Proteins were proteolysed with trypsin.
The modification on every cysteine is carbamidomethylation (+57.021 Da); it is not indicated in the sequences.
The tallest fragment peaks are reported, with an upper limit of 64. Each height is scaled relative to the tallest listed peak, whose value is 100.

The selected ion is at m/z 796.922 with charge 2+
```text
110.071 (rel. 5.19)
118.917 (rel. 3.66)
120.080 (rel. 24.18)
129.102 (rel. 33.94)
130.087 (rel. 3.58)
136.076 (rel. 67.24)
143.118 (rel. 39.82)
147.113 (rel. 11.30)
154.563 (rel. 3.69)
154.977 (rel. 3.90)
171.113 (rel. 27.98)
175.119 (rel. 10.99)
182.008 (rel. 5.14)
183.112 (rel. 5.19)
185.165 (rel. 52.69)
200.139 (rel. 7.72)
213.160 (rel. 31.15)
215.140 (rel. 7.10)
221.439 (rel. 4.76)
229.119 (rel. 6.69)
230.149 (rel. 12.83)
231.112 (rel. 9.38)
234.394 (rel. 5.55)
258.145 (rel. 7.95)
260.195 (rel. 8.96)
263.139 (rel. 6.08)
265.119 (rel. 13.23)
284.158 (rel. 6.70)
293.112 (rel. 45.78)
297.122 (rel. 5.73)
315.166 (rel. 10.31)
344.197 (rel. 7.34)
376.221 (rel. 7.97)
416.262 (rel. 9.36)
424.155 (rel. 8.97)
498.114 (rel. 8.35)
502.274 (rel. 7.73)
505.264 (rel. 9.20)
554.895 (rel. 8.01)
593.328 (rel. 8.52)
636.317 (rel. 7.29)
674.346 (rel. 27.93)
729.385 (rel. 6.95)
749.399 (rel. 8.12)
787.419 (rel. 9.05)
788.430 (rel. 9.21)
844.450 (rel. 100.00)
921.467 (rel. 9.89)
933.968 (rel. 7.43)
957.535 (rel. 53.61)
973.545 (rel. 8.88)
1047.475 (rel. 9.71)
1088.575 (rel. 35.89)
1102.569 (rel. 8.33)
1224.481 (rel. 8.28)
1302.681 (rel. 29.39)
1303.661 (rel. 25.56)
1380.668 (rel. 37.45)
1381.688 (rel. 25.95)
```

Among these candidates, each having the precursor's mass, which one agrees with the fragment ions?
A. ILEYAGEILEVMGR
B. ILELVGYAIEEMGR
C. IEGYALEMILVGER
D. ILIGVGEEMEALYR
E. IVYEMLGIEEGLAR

The answer is E, IVYEMLGIEEGLAR. Number of matched b and y ions: 2 for A, 1 for B, 1 for C, 1 for D and 13 for E.

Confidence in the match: 99%
Ions assigned:
  844.450 y8
  136.076 imm(Y)
  957.535 y9
  185.165 a2
  293.112 int(YE)
  143.118 int(LG-CO)
  1380.668 y12
  1088.575 y10
  213.160 b2
  171.113 int(LG)
  674.346 y6
  265.119 int(YE-CO)
  175.119 y1
  416.262 y4
  505.264 b4
  787.419 y7
  424.155 int(YEM)
  749.399 b6
  376.221 b3
  636.317 b5
  263.139 int(VY)